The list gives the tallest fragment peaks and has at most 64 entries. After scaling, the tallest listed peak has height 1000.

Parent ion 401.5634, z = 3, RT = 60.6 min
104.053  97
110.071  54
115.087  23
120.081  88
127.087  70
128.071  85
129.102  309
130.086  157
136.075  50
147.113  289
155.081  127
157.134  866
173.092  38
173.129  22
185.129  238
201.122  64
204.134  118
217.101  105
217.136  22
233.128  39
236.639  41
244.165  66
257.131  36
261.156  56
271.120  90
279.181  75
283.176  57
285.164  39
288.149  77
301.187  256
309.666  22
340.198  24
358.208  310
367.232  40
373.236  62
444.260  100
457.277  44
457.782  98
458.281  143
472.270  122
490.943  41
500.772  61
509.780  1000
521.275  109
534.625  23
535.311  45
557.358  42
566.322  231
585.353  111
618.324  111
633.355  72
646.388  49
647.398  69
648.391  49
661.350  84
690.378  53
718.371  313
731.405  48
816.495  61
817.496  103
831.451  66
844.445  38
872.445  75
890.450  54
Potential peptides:
* ALMRLPYGPGK - 0.99
Modified residues: none | Theoretical neutral mass: 1201.6641 Da | Explained intensity: 66% | From protein: Secretogranin-2 (Scg2, Q03517) | Position in protein: 464-474 | Protein's organism: Mus musculus | Neutral mass: 1201.668 Da
Ion assignments:
- 104.053: imm(M)
- 127.087: internal GP-CO
- 129.102: y1-H2O
- 130.086: y1-NH3
- 136.075: imm(Y)
- 147.113: y1
- 155.081: internal GP
- 157.134: a2
- 185.129: b2
- 204.134: y2
- 236.639: b4^2
- 283.176: y3-H2O
- 288.149: internal MR
- 301.187: y3
- 309.666: y6^2
- 340.198: y4-H2O
- 358.208: y4
- 444.260: y8^2
- 472.270: b4
- 509.780: y9^2
- 521.275: y5
- 557.358: a5
- 566.322: y10^2
- 585.353: b5
- 618.324: y6
- 731.405: y7

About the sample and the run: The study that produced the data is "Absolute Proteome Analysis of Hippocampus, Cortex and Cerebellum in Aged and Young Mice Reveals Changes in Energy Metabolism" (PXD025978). Sample species: Mus musculus. The sample: strain: C57BL/10J; extract: SDS lysate, MED FASP LysC and trypsin digest. enzyme=trypsin. Spectra were acquired by HCD fragmentation; the instrument was Q Exactive HF.